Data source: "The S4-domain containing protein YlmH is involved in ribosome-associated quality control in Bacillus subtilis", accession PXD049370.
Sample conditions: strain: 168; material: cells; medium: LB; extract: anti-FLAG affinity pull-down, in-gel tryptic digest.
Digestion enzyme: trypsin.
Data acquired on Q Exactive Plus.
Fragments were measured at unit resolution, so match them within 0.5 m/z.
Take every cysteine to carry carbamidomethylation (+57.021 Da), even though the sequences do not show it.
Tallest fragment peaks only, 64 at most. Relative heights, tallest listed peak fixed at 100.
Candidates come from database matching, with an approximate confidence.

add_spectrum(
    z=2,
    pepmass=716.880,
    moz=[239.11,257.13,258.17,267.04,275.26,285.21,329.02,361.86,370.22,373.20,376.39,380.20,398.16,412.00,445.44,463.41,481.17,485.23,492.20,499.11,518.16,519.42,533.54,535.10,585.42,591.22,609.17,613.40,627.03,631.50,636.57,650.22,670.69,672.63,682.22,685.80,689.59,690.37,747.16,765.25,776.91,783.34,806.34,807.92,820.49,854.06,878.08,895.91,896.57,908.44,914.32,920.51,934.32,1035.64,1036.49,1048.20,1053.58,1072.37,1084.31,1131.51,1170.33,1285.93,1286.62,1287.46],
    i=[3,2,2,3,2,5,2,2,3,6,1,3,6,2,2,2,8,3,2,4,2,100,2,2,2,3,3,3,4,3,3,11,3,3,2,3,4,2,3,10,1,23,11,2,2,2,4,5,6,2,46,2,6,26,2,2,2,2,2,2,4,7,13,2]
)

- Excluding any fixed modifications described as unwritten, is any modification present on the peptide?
  Yes. Mods: acetylation on the N-terminus.

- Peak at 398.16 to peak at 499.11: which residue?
  Difference 100.95, in line with threonine (T) (residue mass 101.05).

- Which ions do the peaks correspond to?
  258.17 y2-NH3+, 267.04 b2-H2O+, 285.21 b2+, 370.22 a3+, 380.20 b3-H2O+, 398.16 b3+, 481.17 b4-H2O+, 499.11 b4+, 518.16 y9++, 519.42 y4+, 609.17 b5-H2O+, 631.50 y11++, 650.22 y5+, 765.25 b7-H2O+, 783.34 b7+, 806.34 y7+, 914.32 b8+, 934.32 y8+, 1035.64 y9+, 1036.49 y9+ isotope, 1131.51 y10-NH3+, 1286.62 b11+, 1287.46 b11+ isotope

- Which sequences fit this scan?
  (+42.01)-ELLTQVGMPFQK
Confidence: 90%

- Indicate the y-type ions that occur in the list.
  y4, y5, y7, y8, y9 and y11.